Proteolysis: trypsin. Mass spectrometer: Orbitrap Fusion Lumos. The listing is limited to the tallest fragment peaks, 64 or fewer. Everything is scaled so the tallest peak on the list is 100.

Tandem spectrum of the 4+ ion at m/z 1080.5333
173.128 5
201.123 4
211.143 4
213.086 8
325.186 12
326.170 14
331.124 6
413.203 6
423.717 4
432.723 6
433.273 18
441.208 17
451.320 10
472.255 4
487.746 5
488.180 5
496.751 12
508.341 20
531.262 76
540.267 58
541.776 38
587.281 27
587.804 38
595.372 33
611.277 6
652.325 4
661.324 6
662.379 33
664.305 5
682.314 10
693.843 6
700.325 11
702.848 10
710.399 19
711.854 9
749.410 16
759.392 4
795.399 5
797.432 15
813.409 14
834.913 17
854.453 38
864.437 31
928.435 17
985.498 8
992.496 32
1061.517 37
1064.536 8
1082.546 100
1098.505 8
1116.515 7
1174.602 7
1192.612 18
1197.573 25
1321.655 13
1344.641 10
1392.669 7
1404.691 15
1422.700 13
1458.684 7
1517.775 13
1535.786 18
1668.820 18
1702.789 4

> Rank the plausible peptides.
(+304.21)-QTQSDQSIETLPTGGQSTAIDSTPLNFDPMGSDSGK(+304.21)
Probability correct: 99%

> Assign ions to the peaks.
451.320,y1
508.341,y2
595.372,y3
710.399,y4
797.432,y5
854.453,y6
985.498,y7
1082.546,y8
541.776,y8^2
1197.573,y9
1344.641,y10
1458.684,y11
1668.820,y13
834.913,y13^2
1392.669,y25^2
433.273,b1
662.379,b3
749.410,b4
864.437,b5
992.496,b6
1192.612,b8
1321.655,b9
1422.700,b10
1535.786,b11
1064.536,y8-H2O
664.305,y10-NH3^2
1061.517,b7-H2O
1174.602,b8-H2O
1404.691,b10-H2O
1517.775,b11-H2O
173.128,internal SI-CO
201.123,internal SI
211.143,internal LP
213.086,internal DP
325.186,internal PLN
331.124,internal QSD
441.208,internal PTGGQ
472.255,internal PLNF
488.180,internal PMGSD
587.281,internal PLNFD

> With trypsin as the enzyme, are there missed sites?
No.

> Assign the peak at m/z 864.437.
m/z 864.437 is assigned as b5, that is, the first 5 residues (QTQSD), charge 1+.